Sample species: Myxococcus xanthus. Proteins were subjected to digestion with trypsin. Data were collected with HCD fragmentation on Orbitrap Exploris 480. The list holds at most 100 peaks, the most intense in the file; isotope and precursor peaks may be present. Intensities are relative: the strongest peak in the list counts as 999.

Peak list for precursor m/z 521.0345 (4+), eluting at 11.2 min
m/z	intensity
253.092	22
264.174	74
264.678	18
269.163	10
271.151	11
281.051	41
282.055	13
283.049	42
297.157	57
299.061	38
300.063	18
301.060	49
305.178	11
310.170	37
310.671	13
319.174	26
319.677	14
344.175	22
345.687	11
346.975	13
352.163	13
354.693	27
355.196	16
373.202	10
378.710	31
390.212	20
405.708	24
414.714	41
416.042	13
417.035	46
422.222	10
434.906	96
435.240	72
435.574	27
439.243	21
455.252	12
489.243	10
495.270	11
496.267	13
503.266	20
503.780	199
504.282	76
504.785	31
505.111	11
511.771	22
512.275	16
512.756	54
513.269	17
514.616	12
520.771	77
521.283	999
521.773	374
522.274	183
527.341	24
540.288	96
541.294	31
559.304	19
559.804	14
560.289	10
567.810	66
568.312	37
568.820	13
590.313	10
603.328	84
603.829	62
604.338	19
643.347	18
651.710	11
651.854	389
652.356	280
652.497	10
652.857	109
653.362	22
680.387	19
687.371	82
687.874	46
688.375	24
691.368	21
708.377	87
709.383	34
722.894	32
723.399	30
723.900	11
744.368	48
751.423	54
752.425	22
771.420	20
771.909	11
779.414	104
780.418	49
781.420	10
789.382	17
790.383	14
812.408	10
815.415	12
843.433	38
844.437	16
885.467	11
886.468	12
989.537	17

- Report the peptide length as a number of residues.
  The peptide has 21 residues.

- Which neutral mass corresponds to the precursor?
  Result 2080.109 Da; calc: (m/z − 1.00728) × 4.

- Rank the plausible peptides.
  NRPATPAAPAQPAGPRPNAAR
Match confidence: very strong

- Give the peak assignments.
  651.854 → y13^2+
652.356 → y13^2+ isotope
503.780 → y10^2+
652.857 → y13^2+ 2nd isotope
779.414 → b8
540.288 → b5
434.906 → y13^3+
708.377 → b7
603.328 → y12^2+
687.371 → y14^2+
504.282 → y10^2+ isotope
435.240 → y13^3+ isotope
567.810 → y11^2+
603.829 → y12^2+ isotope
297.157 → PAQ internal
751.423 → a8
780.418 → b8 isotope
687.874 → y14^2+ isotope
568.312 → y11^2+ isotope
310.170 → b6-18^2+
709.383 → b7 isotope
722.894 → y15^2+
504.785 → y10^2+ 2nd isotope
541.294 → b5 isotope
723.399 → y15^2+ isotope
354.693 → b7^2+
435.574 → y13^3+ 2nd isotope
319.174 → b6^2+
688.375 → y14^2+ 2nd isotope
752.425 → a8 isotope
653.362 → y13^2+ 3rd isotope
439.243 → b4
771.420 → y16^2+
390.212 → b8^2+
680.387 → a7
643.347 → y13-17^2+
355.196 → b7^2+ isotope
319.677 → b6^2+ isotope
310.671 → b6-18^2+ isotope
455.252 → y9^2+
514.616 → y16^3+
345.687 → b7-18^2+
723.900 → y15^2+ 2nd isotope
271.151 → b2
495.270 → y10-17^2+
781.420 → b8 2nd isotope

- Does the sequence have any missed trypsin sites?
  No, none.

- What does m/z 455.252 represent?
  The m/z 455.252 peak is y9^2+, meaning the last 9 residues (AGPRPNAAR), charge 2+.

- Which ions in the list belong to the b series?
  b2, b4, b5, b6, b7 and b8.

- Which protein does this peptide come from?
  Dihydrolipoyllysine-residue succinyltransferase component of 2-oxoglutarate dehydrogenase complex (sucB, Q1CZK2), residues 148 to 168.